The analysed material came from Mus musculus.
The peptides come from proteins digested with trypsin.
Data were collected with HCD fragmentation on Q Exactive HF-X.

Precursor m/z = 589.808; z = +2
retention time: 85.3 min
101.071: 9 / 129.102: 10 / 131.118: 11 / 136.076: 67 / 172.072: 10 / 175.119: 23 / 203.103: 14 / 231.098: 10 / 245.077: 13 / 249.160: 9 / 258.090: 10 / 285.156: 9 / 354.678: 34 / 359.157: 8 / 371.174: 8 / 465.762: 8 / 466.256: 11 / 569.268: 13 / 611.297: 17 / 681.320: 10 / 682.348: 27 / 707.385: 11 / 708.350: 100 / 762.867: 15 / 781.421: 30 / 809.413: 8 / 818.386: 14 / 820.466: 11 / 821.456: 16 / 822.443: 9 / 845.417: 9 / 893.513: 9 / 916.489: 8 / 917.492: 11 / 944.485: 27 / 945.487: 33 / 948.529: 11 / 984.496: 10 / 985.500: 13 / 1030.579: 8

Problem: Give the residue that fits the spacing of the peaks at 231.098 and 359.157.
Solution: A residue mass of 128.059, that of glutamine (Q), matches the observed gap of 128.059.

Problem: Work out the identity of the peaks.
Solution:
mz,ion
175.12,y1 +R
707.39,y5
820.47,y6 +L
948.53,y7 +Q
231.10,b2 +TE
359.16,b3 +Q
465.76,y7-18^2+
466.26,y7-17^2+
203.10,a2
101.07,Q immonium

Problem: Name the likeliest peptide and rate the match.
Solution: TEQLEQFKR (strong, 90%)

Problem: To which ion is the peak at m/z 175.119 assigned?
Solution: m/z 175.119 is identified as y1, representing the last residue (R), charge 1+.

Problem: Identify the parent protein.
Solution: Myosin-11 (Myh11, O08638), residues 1209 to 1217.

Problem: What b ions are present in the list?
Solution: b2 and b3.